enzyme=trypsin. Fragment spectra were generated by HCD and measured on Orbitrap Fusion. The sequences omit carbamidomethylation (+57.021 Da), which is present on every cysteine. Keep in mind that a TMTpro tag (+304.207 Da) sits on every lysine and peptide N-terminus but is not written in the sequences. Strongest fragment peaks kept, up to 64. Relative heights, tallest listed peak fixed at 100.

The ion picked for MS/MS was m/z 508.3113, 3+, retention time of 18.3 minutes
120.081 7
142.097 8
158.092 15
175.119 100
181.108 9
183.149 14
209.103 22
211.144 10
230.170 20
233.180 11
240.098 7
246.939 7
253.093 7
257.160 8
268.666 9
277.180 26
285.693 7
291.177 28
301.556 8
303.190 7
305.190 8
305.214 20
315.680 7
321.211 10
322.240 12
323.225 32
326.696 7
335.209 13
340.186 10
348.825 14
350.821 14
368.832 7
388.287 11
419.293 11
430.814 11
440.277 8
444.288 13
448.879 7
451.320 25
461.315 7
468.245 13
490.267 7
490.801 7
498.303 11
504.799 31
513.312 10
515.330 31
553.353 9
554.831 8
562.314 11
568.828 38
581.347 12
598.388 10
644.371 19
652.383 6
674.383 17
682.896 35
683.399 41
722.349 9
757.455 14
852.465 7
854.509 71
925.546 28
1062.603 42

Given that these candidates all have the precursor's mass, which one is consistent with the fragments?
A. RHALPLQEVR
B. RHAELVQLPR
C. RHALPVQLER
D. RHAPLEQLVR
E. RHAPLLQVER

D

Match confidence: 99%
Identified fragments:
m/z 175.119: y1
m/z 515.330: y4
m/z 644.371: y5
m/z 757.455: y6
m/z 854.509: y7
m/z 925.546: y8
m/z 1062.603: y9
m/z 461.315: b1
m/z 335.209: b3²⁺
m/z 440.277: b5²⁺
m/z 504.799: b6²⁺
m/z 568.828: b7²⁺
m/z 158.092: y1-NH3
m/z 257.160: y2-NH3
m/z 498.303: y4-NH3
m/z 581.347: b2-NH3
m/z 291.177: b2-NH3²⁺
m/z 652.383: b3-NH3
m/z 326.696: b3-NH3²⁺
m/z 181.108: int HA-CO
m/z 183.149: int PL-CO
m/z 209.103: int HA
m/z 211.144: int PL
m/z 340.186: int PLE
m/z 468.245: int PLEQ
m/z 305.214: cleaved tag